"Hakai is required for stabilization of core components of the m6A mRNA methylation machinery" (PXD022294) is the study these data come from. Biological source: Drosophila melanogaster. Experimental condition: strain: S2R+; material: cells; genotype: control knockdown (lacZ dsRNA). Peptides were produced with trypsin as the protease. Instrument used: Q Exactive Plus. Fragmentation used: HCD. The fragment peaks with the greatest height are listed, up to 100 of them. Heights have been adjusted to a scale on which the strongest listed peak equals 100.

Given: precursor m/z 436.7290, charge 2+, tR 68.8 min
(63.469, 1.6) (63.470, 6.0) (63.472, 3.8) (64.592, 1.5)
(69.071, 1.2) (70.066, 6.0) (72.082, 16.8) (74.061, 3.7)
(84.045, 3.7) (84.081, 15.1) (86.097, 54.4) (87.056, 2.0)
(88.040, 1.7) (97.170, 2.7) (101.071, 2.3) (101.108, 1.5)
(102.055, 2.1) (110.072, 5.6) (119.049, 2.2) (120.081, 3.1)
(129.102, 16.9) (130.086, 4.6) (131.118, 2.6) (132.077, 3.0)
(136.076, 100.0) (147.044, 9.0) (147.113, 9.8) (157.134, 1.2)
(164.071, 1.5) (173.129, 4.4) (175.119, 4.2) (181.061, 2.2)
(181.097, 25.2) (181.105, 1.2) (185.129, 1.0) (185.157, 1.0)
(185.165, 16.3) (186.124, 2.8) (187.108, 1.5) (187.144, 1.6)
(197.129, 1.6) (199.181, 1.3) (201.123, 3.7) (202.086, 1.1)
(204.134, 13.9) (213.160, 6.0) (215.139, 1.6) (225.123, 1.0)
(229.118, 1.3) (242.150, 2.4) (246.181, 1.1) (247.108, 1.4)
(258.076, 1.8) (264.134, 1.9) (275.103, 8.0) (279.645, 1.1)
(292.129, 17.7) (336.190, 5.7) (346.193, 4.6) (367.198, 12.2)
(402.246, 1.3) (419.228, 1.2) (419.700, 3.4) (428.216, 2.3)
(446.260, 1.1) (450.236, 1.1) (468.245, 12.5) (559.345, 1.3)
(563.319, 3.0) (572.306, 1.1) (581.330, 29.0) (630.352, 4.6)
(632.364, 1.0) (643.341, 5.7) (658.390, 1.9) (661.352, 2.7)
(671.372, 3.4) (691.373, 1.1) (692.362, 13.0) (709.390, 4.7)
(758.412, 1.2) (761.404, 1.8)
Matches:
1. YQLTYGK: 0.99
Modifications: none
Elemental formula: C41H61N9O12
Mass error: -0.6 ppm
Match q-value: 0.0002
Neutral mass: 871.443 Da
Order not shown by the fragments: none
Fragment annotation: 74.061 -> imm T | 84.045 -> imm Q-NH3 | 84.081 -> imm K-NH3 | 86.097 -> imm L/I | 101.071 -> imm Q | 101.108 -> imm K | 129.102 -> y1-H2O | 130.086 -> y1-NH3 | 136.076 -> imm Y | 147.113 -> y1 | 186.124 -> y2-H2O | 187.108 -> y2-NH3 | 187.144 -> internal LT-CO | 197.129 -> internal LT-H2O | 204.134 -> y2 | 215.139 -> internal LT | 242.150 -> internal QL | 264.134 -> a2 | 275.103 -> b2-NH3 | 292.129 -> b2 | 346.193 -> y6-H2O²⁺ | 367.198 -> y3 | 428.216 -> prec-NH3²⁺ | 450.236 -> y4-H2O | 468.245 -> y4 | 563.319 -> y5-H2O | 581.330 -> y5 | 691.373 -> y6-H2O | 692.362 -> y6-NH3 | 709.390 -> y6